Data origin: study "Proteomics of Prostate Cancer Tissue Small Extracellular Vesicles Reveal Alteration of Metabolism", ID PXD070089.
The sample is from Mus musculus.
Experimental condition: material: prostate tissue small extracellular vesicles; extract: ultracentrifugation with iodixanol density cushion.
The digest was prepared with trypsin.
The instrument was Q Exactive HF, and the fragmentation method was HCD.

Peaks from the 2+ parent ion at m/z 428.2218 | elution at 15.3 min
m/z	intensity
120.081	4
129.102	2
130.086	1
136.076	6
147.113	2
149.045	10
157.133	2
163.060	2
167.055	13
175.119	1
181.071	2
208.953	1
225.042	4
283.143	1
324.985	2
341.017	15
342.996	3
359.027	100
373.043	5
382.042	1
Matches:
1. YFQGVNK | 0.25
Peak identities:
m/z 136.08: Y immonium
m/z 120.08: F immonium
m/z 129.10: y1-H2O
m/z 147.11: y1
m/z 283.14: a2
m/z 130.09: y1-NH3